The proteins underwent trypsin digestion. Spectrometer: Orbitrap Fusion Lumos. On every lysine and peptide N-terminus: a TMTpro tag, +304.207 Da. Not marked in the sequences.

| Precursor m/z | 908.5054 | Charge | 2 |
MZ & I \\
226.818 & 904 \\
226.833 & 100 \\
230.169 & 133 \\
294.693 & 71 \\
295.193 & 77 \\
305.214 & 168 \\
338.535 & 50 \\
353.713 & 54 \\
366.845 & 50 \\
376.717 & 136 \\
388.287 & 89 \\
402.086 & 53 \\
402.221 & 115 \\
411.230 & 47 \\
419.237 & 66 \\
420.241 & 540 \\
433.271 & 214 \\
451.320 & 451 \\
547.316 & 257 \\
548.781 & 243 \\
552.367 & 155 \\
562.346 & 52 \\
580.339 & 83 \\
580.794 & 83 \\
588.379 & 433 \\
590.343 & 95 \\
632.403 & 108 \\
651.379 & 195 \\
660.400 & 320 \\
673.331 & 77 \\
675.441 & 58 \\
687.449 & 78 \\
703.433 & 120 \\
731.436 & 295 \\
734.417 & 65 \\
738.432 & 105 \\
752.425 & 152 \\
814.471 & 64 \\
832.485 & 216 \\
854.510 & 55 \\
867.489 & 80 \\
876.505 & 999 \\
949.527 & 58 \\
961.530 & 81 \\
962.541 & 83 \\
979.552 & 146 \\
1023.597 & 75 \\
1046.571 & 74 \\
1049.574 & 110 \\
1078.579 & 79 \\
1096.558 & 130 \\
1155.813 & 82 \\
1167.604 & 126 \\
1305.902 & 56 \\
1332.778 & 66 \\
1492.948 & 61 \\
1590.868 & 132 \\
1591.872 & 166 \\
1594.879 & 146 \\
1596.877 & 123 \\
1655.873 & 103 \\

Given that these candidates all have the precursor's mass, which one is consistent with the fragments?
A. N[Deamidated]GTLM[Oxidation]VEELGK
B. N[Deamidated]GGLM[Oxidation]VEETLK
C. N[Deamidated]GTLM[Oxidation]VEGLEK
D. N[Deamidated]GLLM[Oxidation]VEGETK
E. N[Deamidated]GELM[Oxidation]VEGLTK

Option D: N[Deamidated]GLLM[Oxidation]VEGETK. Ion types: b and y; matched: 2 for A, 2 for B, 2 for C, 8 for D and 3 for E.

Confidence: confident
Peaks accounted for: 305.214 intact tag, 420.241 b1, 451.320 y1, 548.781 y7-NH3 2+, 552.367 y2, 562.346 a3, 590.343 b3, 703.433 b4, 738.432 y4, 876.505 parent-CH4SO 2+, 949.527 b6, 1049.574 y7-CH4SO, 1078.579 b7, 1096.558 y7-NH3